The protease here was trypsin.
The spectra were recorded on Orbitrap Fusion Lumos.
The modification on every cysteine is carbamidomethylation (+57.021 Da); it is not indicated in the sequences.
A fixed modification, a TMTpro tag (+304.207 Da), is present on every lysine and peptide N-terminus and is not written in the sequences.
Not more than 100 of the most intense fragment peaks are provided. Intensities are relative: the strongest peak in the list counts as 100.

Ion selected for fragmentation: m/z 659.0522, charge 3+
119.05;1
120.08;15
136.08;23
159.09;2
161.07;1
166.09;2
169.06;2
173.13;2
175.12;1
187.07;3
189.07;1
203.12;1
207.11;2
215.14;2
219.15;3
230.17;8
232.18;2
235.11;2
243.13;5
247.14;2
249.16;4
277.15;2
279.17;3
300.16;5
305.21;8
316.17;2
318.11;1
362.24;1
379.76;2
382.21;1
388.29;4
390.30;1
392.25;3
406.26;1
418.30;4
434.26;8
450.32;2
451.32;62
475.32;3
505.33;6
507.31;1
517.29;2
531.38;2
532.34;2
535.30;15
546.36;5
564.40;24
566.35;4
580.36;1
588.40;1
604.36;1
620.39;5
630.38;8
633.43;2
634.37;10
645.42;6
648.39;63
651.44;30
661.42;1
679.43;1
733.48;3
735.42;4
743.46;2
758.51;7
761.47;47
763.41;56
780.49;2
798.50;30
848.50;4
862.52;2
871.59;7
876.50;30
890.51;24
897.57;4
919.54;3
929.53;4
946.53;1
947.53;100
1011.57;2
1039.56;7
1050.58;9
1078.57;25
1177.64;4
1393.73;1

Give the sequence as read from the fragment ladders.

Precursor record: m/z 659.0522 | charge 3+ | neutral mass 1974.135 Da.

y ions in order from the C-terminus, measured from water plus a proton (19.018):
y1 451.32: +432.30 = K(+304.21)
y2 564.40: +113.08 = L/I
y3 651.44: +87.04 = S
y4 798.50: +147.06 = F
y5 897.57: +99.07 = V
Delta (MH+ - last y): 1077.57 = a gap (residues unknown)

b ions in order from the N-terminus, measured from a proton (1.007):
b1 434.26: +433.25 = E with the terminal +304.21
b2 535.30: +101.04 = T
b3 648.39: +113.09 = L/I
b4 761.47: +113.08 = L/I
b5 890.51: +129.04 = E
b6 947.53: +57.02 = G
b7 1078.57: +131.04 = M
b8 1177.64: +99.07 = V

ETLLEGMVFSLK is the matched peptide, and its calculated mass is 1974.136 Da. The ladders do not distinguish L from I.

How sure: confident, 99%
Interpreted peaks: 120.08 is imm. F; 161.07 is internal-GM-CO; 169.06 is internal-EG-H2O; 187.07 is internal-EG; 189.07 is internal-GM; 207.11 is internal-FS-CO; 215.14 is internal-TL; 219.15 is internal-VF-CO; 235.11 is internal-FS; 243.13 is internal-LE; 247.14 is internal-VF; 300.16 is internal-LEG; 305.21 is cleaved tag; 318.11 is internal-EGM; 406.26 is a1; 434.26 is b1; 451.32 is y1; 507.31 is a2; 517.29 is b2-H2O; 535.30 is b2; 564.40 is y2; 620.39 is a3; 630.38 is b3-H2O; 633.43 is y3-H2O; 648.39 is b3; 651.44 is y3; 733.48 is a4; 743.46 is b4-H2O; 761.47 is b4; 780.49 is y4-H2O; 798.50 is y4; 862.52 is a5; 890.51 is b5; 897.57 is y5; 919.54 is a6; 929.53 is b6-H2O; 947.53 is b6; 1050.58 is a7; 1078.57 is b7; 1177.64 is b8; 1393.73 is b10-H2O